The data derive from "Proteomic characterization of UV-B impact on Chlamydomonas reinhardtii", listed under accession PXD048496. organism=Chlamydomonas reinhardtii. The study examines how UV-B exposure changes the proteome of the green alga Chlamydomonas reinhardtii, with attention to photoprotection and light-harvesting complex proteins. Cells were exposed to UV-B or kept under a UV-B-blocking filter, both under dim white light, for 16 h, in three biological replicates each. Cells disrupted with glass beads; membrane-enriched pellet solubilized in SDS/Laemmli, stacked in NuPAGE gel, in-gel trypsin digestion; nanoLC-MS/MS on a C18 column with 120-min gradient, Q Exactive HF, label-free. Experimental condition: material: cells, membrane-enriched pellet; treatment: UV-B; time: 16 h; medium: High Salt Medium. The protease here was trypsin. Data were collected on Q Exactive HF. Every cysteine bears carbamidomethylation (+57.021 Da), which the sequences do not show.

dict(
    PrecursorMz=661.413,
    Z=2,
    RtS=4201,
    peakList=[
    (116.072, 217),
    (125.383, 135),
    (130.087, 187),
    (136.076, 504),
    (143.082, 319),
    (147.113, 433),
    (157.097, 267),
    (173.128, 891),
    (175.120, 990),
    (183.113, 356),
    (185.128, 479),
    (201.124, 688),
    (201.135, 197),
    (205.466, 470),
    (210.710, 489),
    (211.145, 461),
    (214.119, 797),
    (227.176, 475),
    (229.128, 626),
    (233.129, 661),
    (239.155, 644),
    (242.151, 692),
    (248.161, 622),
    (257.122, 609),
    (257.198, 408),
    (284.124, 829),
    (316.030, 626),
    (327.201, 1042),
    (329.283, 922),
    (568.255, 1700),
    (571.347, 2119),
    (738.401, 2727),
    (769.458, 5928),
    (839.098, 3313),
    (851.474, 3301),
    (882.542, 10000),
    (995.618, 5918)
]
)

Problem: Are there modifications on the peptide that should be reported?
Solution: None to report.

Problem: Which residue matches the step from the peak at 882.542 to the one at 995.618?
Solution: The gap equals 113.076 and corresponds to leucine or isoleucine (L/I), which has a residue mass of 113.084.

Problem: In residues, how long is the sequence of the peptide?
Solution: 13 residues long.

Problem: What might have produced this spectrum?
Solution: {"AAALILEAVPVVR": "very high, 99%"}

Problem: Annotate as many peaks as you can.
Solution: y1 +R (175.120); y7 (769.458); y8 +L (882.542); y9 +I (995.618); b2 +AA (143.082); b3 +A (214.119); b4 +L (327.201); internal AL (185.128); internal LI (227.176)

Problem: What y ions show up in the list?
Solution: y1, y7, y8 and y9.

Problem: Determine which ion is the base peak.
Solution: m/z 882.542 is y8: the last 8 residues (LEAVPVVR), charge 1+.

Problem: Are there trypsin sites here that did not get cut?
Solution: No site was missed.

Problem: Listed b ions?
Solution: b2, b3 and b4.